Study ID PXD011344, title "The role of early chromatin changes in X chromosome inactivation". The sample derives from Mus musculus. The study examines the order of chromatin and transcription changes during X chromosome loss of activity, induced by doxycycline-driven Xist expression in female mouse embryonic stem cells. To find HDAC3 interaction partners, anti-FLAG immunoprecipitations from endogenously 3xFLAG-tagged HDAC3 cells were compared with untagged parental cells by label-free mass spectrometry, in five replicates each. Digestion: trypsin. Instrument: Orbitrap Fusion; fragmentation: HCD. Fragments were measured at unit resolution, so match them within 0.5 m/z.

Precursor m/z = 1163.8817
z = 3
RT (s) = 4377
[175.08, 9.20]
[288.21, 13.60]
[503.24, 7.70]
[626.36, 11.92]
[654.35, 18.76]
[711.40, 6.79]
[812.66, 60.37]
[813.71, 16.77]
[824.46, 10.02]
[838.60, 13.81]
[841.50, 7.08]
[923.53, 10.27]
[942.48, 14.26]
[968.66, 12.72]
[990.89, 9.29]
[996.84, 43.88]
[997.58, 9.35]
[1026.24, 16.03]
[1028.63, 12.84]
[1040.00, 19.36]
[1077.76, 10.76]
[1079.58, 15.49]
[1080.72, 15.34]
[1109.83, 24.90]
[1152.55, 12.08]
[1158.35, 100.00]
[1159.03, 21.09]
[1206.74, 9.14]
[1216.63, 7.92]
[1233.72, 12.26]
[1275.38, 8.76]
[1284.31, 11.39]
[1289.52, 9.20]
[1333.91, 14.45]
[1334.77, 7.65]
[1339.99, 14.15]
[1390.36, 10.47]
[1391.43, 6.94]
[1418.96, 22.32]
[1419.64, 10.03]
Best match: YPIEHGIITNWDDMEKIW[Dioxidation]HHTFYNELR
Confidence: moderate
Not ruled out: YPIEHGIITNWDDM[Dioxidation]EKIWHHTFYNELR - very weak
Measured neutral mass: 3488.623 Da
Annotation, assuming the first: 175.08 is y1, 288.21 is y2, 503.24 is b4, 711.40 is b12-H2O++, 824.46 is y6-NH3, 838.60 is y12++, 841.50 is y6, 923.53 is b8, 942.48 is y7, 968.66 is y14++, 996.84 is y23+++, 1026.24 is y15++, 1028.63 is b17++, 1079.58 is y8, 1109.83 is y26+++, 1216.63 is y9, 1233.72 is y18++, 1284.31 is y19++